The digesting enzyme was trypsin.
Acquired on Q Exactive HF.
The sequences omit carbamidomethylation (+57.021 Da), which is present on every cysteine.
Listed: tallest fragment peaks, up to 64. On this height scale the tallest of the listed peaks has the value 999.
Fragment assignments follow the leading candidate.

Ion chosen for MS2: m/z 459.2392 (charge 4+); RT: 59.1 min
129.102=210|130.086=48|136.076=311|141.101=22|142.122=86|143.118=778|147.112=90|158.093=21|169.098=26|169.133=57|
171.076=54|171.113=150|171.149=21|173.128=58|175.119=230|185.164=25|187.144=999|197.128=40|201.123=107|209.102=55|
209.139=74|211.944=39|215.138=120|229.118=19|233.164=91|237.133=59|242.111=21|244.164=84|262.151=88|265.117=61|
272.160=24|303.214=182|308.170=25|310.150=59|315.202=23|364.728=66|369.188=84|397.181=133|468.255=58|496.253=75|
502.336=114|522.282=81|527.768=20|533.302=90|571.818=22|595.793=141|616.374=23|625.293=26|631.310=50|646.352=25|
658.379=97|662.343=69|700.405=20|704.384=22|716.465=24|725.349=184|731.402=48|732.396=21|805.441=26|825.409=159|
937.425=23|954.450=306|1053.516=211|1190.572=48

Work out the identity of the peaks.
y1 +R at 175.119; y2 +K at 303.214; y4 +TE at 533.302; y5 +E at 662.343; y6 +Y at 825.409; y7 +E at 954.450; y8 +V at 1053.516; y9 +H at 1190.572; y9^2 at 595.793; y10^2 +A at 631.310; y12^2 +ST at 725.349; b2 +GI at 171.113; b3 +T at 272.160; y1-17 at 158.093; y7-17 at 937.425; a2 at 143.118; a3 at 244.164; int(IS-28) at 173.128; int(IT-28) at 187.144; int(IT-18) at 197.128; int(IS) at 201.123; int(AH) at 209.102; int(HV-28) at 209.139; int(IT) at 215.138; int(VE) at 229.118; int(HV) at 237.133; int(AHV) at 308.170; int(TAH) at 310.150; int(STAH) at 397.181; imm. Y at 136.076

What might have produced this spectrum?
GITISTAHVEYETEKR
Confidence: 99%